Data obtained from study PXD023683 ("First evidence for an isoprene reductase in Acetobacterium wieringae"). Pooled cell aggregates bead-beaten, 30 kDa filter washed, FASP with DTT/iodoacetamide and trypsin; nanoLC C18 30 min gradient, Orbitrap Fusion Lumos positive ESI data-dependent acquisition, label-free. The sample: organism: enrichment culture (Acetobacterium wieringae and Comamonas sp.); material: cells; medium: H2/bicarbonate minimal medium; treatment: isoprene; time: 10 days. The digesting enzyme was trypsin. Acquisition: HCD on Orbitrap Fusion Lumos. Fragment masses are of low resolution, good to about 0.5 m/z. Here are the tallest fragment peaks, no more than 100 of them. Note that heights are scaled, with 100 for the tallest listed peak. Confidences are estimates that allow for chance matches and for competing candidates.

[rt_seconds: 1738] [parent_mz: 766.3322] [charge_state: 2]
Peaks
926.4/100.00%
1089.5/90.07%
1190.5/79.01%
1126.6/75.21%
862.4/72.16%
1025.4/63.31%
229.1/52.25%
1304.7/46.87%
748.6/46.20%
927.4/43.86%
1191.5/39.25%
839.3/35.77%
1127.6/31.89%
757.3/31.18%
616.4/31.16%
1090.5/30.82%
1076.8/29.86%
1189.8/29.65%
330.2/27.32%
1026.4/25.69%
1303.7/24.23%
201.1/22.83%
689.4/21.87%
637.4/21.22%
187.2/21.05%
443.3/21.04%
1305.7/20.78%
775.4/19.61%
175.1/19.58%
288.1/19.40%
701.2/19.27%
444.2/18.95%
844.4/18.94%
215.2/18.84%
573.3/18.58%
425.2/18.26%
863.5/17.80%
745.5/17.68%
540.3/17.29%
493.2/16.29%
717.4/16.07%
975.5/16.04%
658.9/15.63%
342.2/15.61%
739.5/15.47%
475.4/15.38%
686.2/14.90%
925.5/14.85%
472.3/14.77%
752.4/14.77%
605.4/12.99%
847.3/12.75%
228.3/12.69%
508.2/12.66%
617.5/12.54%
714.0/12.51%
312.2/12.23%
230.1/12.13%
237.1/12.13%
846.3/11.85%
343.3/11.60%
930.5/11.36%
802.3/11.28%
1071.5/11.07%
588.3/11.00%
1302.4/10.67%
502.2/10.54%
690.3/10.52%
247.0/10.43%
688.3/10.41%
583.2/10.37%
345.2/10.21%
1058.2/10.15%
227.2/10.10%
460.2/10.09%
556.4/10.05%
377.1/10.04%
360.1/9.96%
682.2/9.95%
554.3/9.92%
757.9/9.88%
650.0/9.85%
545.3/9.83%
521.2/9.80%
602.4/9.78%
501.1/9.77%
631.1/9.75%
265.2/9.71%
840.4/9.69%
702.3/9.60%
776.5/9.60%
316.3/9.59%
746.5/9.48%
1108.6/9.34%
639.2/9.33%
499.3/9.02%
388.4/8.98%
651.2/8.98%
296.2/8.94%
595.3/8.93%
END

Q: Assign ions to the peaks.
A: y1 = 175.1, y4 = 508.2, y5 = 637.4, y6 = 752.4, y7 = 839.3, y8 = 926.4, y9 = 1089.5, y9++ = 545.3, y10 = 1190.5, y11 = 1303.7, b2 = 229.1, b3 = 342.2, b4 = 443.3, y9-H2O = 1071.5, b4-H2O = 425.2, b5-H2O = 588.3, a2 = 201.1, precursor-H2O++ = 757.3, y7 13C = 840.4, y8 13C = 927.4, y9 13C = 1090.5, y10 13C = 1191.5

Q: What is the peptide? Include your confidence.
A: IDITYSSDEAM(ox)DR (near certain, 99%)

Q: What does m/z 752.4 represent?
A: m/z 752.4 is identified as y6, representing the last 6 residues (DEAMDR), charge 1+.

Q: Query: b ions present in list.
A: b2, b3 and b4.